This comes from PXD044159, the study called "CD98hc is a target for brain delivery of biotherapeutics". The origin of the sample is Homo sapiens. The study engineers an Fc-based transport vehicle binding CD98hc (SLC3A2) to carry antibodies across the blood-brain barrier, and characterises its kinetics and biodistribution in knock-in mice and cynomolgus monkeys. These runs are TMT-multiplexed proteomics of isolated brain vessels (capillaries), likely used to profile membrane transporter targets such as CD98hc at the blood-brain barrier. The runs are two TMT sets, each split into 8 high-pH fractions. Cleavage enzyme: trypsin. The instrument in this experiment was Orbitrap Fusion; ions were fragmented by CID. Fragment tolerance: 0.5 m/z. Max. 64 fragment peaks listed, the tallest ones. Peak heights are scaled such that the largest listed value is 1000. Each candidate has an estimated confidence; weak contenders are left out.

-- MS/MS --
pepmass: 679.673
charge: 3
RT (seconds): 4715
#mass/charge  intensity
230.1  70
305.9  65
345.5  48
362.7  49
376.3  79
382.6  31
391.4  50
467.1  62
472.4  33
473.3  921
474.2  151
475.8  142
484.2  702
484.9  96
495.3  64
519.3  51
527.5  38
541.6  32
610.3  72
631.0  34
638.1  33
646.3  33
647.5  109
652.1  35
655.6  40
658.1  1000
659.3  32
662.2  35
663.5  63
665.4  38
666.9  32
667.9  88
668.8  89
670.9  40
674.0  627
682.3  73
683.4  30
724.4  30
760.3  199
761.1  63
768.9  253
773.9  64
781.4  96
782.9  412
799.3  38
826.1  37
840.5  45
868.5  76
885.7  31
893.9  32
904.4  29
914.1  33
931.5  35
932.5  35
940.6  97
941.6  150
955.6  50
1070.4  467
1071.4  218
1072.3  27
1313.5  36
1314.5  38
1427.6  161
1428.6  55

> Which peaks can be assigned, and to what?
  362.7 y4(2+)
  376.3 y1
  391.4 y5(2+)
  473.3 y2
  474.2 y2+i
  484.2 y6(2+)
  519.3 b3
  610.3 y3
  674.0 precursor-H2O(3+)
  682.3 b4
  683.4 b4+i
  724.4 y4
  760.3 y10(2+)
  781.4 y5
  782.9 b11(2+)
  868.5 b5
  955.6 b6
  1070.4 b7
  1071.4 b7+i
  1313.5 b9
  1427.6 b10
  1428.6 b10+i

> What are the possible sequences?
{"(tmt)-GTMYWSDWGNHPK(tmt)": "high"}

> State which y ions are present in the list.
y1, y2, y3, y4, y5, y6 and y10.